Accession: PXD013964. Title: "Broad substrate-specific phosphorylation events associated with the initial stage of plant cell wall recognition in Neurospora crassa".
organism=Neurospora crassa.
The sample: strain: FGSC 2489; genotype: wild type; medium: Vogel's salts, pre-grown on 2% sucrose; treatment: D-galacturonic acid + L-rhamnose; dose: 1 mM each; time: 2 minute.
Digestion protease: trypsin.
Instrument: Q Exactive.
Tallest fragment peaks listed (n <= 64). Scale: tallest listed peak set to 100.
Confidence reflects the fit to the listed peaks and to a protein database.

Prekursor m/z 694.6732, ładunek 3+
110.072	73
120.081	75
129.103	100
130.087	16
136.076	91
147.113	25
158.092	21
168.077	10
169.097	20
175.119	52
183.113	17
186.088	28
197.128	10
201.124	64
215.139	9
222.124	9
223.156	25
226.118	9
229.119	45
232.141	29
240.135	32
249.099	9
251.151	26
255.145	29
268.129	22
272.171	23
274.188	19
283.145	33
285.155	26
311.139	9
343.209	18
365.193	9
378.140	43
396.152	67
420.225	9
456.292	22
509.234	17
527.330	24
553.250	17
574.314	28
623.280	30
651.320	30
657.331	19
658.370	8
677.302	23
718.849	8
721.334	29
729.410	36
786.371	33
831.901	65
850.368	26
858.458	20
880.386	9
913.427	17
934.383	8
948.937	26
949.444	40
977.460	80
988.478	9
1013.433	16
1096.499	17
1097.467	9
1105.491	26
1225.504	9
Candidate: KGAYPEREYGSDAMAIAPR
Estimated probability: 99%
Modifications: none | Molecular formula: C90H140N26O29S | Theoretical neutral mass: 2081.0000 Da | Order not fixed by the main ion series: P5-E6, R7-Y9, G10-D12
Ion assignments:
m/z 120.081: b3-H2O²⁺
m/z 136.076: imm(Y)
m/z 158.092: y1-NH3
m/z 169.097: b2-NH3
m/z 175.119: y1
m/z 240.135: b3-NH3
m/z 255.145: y2-NH3
m/z 272.171: y2
m/z 343.209: y3
m/z 420.225: b4
m/z 456.292: y4
m/z 527.330: y5
m/z 658.370: y6
m/z 677.302: b12²⁺
m/z 718.849: y13²⁺
m/z 729.410: y7
m/z 831.901: y15²⁺
m/z 913.427: y16²⁺
m/z 948.937: y17²⁺
m/z 949.444: y17²⁺ isotope
m/z 977.460: y18²⁺
m/z 988.478: y10